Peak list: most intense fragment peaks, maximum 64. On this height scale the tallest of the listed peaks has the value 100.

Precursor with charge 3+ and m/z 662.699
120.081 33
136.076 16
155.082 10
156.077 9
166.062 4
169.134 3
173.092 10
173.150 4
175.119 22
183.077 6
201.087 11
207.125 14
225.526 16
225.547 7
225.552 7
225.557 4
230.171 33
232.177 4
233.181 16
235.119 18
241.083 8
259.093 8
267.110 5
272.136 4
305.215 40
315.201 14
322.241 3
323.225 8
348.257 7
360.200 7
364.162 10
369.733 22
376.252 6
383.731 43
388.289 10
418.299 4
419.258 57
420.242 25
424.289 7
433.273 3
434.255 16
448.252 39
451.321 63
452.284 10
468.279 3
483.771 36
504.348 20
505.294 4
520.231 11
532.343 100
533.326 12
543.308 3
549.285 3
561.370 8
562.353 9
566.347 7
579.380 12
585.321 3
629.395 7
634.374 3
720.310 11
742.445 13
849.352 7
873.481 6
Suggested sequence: (tmtpro)-NIPHEAFMYQK(tmtpro), almost certain
Molecular formula: C79[13C]14H142N18[15N]4O23S; Calculated monoisotopic mass: 1985.0690 Da; Matched intensity: 61%; Organism: Rattus norvegicus; Measured neutral mass: 1985.075 Da; Order not shown by the fragments: none
Matched peaks:
- 451.321: y1
- 579.380: y2
- 742.445: y3
- 873.481: y4
- 419.258: b1
- 532.343: b2
- 629.395: b3
- 383.731: b4++
- 448.252: b5++
- 483.771: b6++
- 561.370: y2-H2O
- 562.353: y2-NH3
- 504.348: a2
- 173.092: internal-EA-CO
- 183.077: internal-EA-H2O
- 201.087: internal-EA
- 207.125: internal-PH-CO
- 235.119: internal-PH
- 267.110: internal-HE
- 364.162: internal-PHE
- 120.081: Imm-F
- 136.076: Imm-Y
- 305.215: whole tag

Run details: The sample derives from Rattus norvegicus. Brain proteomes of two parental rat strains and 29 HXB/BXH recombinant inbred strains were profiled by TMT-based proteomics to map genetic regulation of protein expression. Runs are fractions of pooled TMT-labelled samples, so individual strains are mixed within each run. Recorded for this sample: material: whole brain. Proteolysis was carried out with trypsin. Note that the data were acquired on Orbitrap Fusion with HCD fragmentation.